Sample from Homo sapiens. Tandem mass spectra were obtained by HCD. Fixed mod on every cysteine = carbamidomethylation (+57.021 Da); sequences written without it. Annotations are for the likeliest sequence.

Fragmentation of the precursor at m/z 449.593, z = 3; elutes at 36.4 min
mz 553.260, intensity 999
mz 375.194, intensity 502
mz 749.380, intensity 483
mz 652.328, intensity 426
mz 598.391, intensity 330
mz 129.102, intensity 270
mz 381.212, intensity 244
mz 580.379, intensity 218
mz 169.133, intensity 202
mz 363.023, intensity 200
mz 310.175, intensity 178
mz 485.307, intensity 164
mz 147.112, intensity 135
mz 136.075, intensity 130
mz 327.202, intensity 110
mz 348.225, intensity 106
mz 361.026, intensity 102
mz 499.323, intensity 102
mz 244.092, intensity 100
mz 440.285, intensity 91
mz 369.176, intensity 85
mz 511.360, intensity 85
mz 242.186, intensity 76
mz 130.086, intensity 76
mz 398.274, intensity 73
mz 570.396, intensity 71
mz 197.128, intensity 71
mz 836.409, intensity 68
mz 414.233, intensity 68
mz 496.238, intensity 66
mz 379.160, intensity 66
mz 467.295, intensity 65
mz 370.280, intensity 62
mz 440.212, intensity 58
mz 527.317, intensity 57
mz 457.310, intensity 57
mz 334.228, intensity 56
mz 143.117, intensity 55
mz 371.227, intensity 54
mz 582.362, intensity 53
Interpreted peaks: 129.102 -> y1-H2O; 130.086 -> y1-NH3; 136.075 -> Y immonium; 147.112 -> y1; 169.133 -> internal-PV-CO; 197.128 -> internal-PV; 244.092 -> internal-GDA; 310.175 -> y2; 348.225 -> b7++; 369.176 -> internal-PVGD; 370.280 -> a4; 371.227 -> internal-GIIS; 375.194 -> y7++; 381.212 -> y3; 398.274 -> b4; 440.212 -> internal-PVGDA; 496.238 -> y4; 511.360 -> b5; 553.260 -> y5; 570.396 -> a6; 580.379 -> b6-H2O; 598.391 -> b6; 652.328 -> y6; 749.380 -> y7; 836.409 -> y8
Likeliest peptide: VKGIISPVGDAYK (confidence 99%)
Chemical formula: C62H103N15O18
Bonds covered: 9 of 12
Protein: Nicotinamide/nicotinic acid mononucleotide adenylyltransferase 1 (NMNAT1, Q9HAN9)
Residues: 44-56
Precursor neutral mass: 1345.757 Da
Residues whose order the peaks leave open: V1-I4